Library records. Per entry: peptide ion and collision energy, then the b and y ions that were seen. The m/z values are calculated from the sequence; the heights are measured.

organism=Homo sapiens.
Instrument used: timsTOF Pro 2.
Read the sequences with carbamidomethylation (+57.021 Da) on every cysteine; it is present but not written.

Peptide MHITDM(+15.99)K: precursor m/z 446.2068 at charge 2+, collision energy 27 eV
269.107=100 b2
294.148=62 y2
409.175=93 y3
598.265=79 b5
623.307=76 y5
760.366=79 y6

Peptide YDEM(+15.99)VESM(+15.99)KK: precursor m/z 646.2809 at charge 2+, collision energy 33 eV
279.098=64 b2
408.140=33 b3
509.275=35 y4
555.176=100 b4
638.318=76 y5
737.386=40 y6
783.287=28 b6
884.422=33 y7
1013.464=55 y8
1128.491=33 y9

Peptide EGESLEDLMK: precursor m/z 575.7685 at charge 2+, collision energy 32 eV
278.153=48 y2
506.264=40 y4
635.307=100 y5
748.391=53 y6
835.423=84 y7
964.466=72 y8
1021.487=49 y9

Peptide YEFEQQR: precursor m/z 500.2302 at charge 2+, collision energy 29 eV
431.236=100 y3
560.279=67 y4
707.347=86 y5
825.341=66 b6
836.390=55 y6

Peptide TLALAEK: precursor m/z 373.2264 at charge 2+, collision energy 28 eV
286.176=64 b3
399.260=47 b4
460.277=100 y4
531.314=93 y5
644.398=22 y6